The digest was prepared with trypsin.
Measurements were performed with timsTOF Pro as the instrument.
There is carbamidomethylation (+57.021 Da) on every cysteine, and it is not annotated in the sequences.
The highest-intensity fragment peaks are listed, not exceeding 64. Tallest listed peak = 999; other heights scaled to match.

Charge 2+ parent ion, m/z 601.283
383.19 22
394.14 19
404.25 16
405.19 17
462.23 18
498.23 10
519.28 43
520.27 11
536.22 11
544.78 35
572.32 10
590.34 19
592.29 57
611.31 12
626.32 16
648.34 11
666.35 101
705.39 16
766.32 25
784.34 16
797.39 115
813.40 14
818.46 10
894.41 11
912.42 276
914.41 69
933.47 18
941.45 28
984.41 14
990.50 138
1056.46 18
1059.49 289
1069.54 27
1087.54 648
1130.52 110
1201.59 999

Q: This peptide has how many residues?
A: Peptide length = 10 residues.

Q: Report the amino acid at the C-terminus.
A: K (lysine).

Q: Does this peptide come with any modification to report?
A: None to report.

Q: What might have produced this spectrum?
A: AAFDMFDKEK
Estimated confidence: very high
Other possibilities: none close

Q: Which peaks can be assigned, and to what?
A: 394.14 -> internal FDM, 404.25 -> y3, 519.28 -> y4, 536.22 -> b5, 648.34 -> y5-H2O, 666.35 -> y5, 797.39 -> y6, 894.41 -> y7-H2O, 912.42 -> y7, 1059.49 -> y8, 1130.52 -> y9

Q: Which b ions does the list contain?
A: b5.

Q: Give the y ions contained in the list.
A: y3, y4, y5, y6, y7, y8 and y9.

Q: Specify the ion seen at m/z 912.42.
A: That peak, m/z 912.42, is y7: the last 7 residues (DMFDKEK), charge 1+.

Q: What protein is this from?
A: EF-hand domain-containing protein (L916_16813, W2IA05), residues 26 to 35; it is shared, with other genes numbering 3.